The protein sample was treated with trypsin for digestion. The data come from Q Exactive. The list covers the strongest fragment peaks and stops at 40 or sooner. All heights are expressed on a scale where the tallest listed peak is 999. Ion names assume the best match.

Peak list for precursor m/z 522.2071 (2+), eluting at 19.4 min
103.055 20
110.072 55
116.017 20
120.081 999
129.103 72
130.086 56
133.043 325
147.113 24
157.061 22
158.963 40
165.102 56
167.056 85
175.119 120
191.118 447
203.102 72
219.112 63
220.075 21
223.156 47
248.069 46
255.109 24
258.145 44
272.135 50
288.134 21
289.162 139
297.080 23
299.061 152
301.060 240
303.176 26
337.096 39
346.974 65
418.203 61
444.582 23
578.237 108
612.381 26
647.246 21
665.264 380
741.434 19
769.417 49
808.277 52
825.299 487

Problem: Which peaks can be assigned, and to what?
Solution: y1 (175.119), y2 (289.162), y3 (418.203), y4 (578.237), y5 (665.264), y6 (825.299), b2 (219.112), y2-NH3 (272.135), y6-NH3 (808.277), a2 (191.118), int C[Carbamidomethyl]S-CO (220.075), int C[Carbamidomethyl]S (248.069), imm F (120.081), imm C(cam) (133.043)

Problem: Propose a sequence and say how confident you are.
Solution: AFC[Carbamidomethyl]SC[Carbamidomethyl]ENR
Confidence: 99%